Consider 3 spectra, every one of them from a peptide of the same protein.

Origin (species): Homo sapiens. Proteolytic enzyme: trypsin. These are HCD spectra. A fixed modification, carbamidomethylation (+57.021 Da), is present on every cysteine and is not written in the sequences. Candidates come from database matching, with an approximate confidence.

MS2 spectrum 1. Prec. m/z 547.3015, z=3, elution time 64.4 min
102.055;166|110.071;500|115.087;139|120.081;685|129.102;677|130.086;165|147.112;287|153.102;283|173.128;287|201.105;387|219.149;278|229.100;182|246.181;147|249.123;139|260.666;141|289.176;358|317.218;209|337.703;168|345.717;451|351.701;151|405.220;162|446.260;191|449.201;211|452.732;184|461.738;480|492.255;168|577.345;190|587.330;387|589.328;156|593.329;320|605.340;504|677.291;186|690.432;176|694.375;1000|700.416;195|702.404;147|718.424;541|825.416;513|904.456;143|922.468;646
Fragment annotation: 102.055 -> immonium E | 110.071 -> immonium H | 120.081 -> immonium F | 129.102 -> y1-H2O | 130.086 -> y1-NH3 | 147.112 -> y1 | 201.105 -> int. PM-CO | 229.100 -> int. PM | 246.181 -> y2 | 249.123 -> int. TF | 317.218 -> y3 | 405.220 -> b4 | 446.260 -> y4 | 449.201 -> int. TFEA | 452.732 -> y8-H2O^2 | 461.738 -> y8^2 | 492.255 -> b5 | 577.345 -> a6 | 587.330 -> b6-H2O | 593.329 -> y5 | 605.340 -> b6 | 677.291 -> int. PMTFEA | 690.432 -> a7 | 694.375 -> y6 | 700.416 -> b7-H2O | 718.424 -> b7 | 825.416 -> y7 | 904.456 -> y8-H2O | 922.468 -> y8
Proposed sequence: GPIHSILPMTFEAVK - 0.99

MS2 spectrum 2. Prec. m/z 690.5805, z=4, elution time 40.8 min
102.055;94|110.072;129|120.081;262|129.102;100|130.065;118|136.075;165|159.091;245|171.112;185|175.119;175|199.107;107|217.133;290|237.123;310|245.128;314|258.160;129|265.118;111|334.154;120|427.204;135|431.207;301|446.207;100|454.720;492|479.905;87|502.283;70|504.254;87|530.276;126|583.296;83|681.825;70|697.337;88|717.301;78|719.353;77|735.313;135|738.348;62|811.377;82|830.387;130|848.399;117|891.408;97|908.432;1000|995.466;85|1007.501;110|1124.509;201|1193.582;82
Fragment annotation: 102.055 -> immonium E | 110.072 -> immonium H | 120.081 -> immonium F | 136.075 -> immonium Y | 159.091 -> immonium W | 171.112 -> int. PT-CO | 175.119 -> y1 | 199.107 -> int. PT | 217.133 -> int. PF-CO | 237.123 -> a2 | 245.128 -> int. PF | 265.118 -> b2 | 334.154 -> int. FW | 427.204 -> y3 | 431.207 -> int. PFW | 446.207 -> y8-NH3^2 | 454.720 -> y8^2 | 479.905 -> y12^3 | 504.254 -> y9^2 | 530.276 -> int. PFWV | 583.296 -> y5 | 697.337 -> y6 | 717.301 -> b6-H2O | 719.353 -> y12^2 | 735.313 -> b6 | 811.377 -> y7 | 830.387 -> b7-H2O | 848.399 -> b7 | 891.408 -> y8-NH3 | 908.432 -> y8 | 995.466 -> b8 | 1007.501 -> y9 | 1124.509 -> b9 | 1193.582 -> y10
Proposed sequence: TYMTHTIFEPTPFWVPNNGVHDR - 0.99

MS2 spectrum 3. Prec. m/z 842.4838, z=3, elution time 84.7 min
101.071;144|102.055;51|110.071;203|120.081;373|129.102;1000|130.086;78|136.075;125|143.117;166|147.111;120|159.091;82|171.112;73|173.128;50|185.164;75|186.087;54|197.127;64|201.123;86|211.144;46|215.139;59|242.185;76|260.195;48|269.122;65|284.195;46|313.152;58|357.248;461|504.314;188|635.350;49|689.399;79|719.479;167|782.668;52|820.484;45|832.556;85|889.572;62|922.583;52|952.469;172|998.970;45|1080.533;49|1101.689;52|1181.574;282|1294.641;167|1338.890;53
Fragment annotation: 101.071 -> immonium Q | 120.081 -> immonium F | 129.102 -> y1-H2O | 130.086 -> y1-NH3 | 143.117 -> a2 | 147.111 -> y1 | 159.091 -> immonium W | 171.112 -> b2 | 186.087 -> int. GQ | 197.127 -> int. TI-H2O | 211.144 -> int. PI | 215.139 -> int. TI | 242.185 -> y2-H2O | 260.195 -> y2 | 284.195 -> b3 | 357.248 -> y3 | 504.314 -> y4 | 635.350 -> y5 | 719.479 -> b7 | 832.556 -> b8 | 889.572 -> b9 | 952.469 -> y7 | 1080.533 -> y8 | 1181.574 -> y9 | 1294.641 -> y10
Proposed sequence: GLLKPPILGQTILTQWMMFPLK - 0.99

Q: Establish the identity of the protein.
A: Beta-galactosidase-1-like protein (GLB1L, Q6UWU2).

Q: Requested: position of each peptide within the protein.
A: GPIHSILPMTFEAVK (394-408), TYMTHTIFEPTPFWVPNNGVHDR (418-440), GLLKPPILGQTILTQWMMFPLK (492-513).

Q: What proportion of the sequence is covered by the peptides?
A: 9% (60 of 654 residues).